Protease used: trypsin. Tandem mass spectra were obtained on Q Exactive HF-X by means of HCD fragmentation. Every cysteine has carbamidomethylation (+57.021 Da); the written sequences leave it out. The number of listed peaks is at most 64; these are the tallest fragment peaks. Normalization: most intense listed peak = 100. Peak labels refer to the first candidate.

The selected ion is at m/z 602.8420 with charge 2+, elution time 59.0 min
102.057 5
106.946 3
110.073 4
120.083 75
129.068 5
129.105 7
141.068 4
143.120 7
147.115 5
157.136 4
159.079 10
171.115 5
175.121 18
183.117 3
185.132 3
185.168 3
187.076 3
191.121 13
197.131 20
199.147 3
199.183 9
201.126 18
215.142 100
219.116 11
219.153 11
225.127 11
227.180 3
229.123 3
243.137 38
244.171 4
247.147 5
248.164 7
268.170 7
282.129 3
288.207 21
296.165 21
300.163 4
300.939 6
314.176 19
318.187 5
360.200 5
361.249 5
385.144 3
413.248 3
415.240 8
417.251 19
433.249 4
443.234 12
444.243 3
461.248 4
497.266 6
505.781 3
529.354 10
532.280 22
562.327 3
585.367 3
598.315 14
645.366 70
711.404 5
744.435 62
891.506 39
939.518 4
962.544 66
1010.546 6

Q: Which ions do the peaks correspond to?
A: 175.121 y(1), 288.207 y(2), 417.251 y(3), 532.280 y(4), 645.366 y(5), 744.435 y(6), 891.506 y(7), 962.544 y(8), 243.137 b(2), 314.176 b(3), 461.248 b(4), 225.127 b(2)-18, 296.165 b(3)-18, 443.234 b(4)-18, 102.057 a(1), 215.142 a(2), 433.249 a(4), 157.136 internal-IA-28, 185.132 internal-IA, 191.121 internal-AF-28, 201.126 internal-LD-28, 219.116 internal-AF, 219.153 internal-FV-28, 229.123 internal-LD, 247.147 internal-FV, 318.187 internal-AFV, 120.083 immonium F

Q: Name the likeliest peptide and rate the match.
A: EIAFVLDELR
Estimated probability: 0.99

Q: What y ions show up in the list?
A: y1, y2, y3, y4, y5, y6, y7 and y8.